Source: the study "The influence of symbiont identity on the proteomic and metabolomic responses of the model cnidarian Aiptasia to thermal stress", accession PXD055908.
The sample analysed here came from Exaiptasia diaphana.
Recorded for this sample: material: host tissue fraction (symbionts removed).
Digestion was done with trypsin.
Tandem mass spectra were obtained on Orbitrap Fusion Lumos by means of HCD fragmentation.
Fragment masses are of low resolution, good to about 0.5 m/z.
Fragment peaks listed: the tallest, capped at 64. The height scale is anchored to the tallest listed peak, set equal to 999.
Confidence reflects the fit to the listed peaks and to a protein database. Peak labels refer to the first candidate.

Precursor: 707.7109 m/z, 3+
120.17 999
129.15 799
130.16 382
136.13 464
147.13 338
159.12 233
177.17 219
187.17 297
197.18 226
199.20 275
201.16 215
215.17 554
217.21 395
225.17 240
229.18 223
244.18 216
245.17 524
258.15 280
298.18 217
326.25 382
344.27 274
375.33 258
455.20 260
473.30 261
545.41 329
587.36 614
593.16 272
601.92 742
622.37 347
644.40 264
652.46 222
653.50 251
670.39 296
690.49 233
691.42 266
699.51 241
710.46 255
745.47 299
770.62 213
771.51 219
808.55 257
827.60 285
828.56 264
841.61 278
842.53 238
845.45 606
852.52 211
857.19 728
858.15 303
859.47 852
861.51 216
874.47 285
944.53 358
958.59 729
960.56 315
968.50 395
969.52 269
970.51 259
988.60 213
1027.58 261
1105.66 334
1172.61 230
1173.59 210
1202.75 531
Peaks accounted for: y1-H2O = 129.15 | y17^2 = 857.19 | y1 = 147.13 | y6-NH3 = 670.39 | y2-H2O = 258.15 | y8 = 841.61 | y6^2 = 344.27 | y10 = 1027.58 | y3 = 375.33 | b7 = 652.46 | b9-H2O = 861.51
Suggested sequence: [Gln->pyro-Glu]-QALLGDANISKGEGPNVVVEK
Probability correct: 99%
Modifications: cyclisation to pyroglutamate on the N-terminus; Molecular formula: C92H153N25O32; Theoretical neutral mass: 2120.1113 Da; Precursor error: -0.2 ppm; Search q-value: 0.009; From protein: Rho GDP-dissociation inhibitor 3 (A0A913X887); Order taken from the database: Q1-L4, G5-A7, N8-K11, G12-E13, G14-P15, N16-V18, V19-E20